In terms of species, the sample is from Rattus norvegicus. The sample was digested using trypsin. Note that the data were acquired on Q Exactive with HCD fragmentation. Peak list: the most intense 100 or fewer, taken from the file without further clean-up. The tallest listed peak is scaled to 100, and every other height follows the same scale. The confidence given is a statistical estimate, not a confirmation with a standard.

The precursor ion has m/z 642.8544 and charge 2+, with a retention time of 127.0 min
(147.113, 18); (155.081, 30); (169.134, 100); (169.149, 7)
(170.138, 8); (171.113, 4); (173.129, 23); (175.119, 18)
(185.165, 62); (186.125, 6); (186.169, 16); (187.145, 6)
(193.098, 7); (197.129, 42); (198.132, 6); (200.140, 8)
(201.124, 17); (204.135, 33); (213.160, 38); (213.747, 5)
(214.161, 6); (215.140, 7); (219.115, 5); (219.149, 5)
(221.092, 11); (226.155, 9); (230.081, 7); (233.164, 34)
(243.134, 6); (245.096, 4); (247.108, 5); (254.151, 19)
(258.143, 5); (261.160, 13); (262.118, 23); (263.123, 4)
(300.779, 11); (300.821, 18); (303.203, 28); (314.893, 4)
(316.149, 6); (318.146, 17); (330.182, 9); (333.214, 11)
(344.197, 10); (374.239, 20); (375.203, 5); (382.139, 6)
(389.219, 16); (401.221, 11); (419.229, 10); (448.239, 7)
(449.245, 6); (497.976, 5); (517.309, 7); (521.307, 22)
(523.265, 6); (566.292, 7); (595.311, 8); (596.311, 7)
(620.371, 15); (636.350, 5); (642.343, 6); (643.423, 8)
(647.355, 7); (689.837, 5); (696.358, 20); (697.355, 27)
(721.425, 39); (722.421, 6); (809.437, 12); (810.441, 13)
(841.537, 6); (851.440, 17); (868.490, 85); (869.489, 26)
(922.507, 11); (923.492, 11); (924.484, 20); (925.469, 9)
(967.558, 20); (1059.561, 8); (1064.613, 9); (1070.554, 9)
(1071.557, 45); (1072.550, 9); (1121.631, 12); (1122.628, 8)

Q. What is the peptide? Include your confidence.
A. YGPVFTVFAVGK
Probability: 0.99

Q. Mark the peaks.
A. 147.11 y1, 186.13 y2-H2O, 193.10 a2, 204.14 y2, 221.09 b2, 254.15 int(GPV), 303.20 y3, 318.15 b3, 344.20 int(PVF), 374.24 y4, 375.20 int(FAVG), 401.22 int(GPVF), 419.23 int(TVFA), 521.31 y5, 620.37 y6, 721.43 y7, 722.42 y7 isotope, 868.49 y8, 869.49 y8 isotope, 967.56 y9, 1064.61 y10, 1121.63 y11, 1122.63 y11 isotope
Likely co-fragmented peptide: SLDLFNC[+57.0215]EVTNLNAYR, charge 3, m/z 643.64; its peaks: 175.12 y1, 201.12 b2, 316.15 b3, 523.27 y4, 636.35 y5, 851.44 y7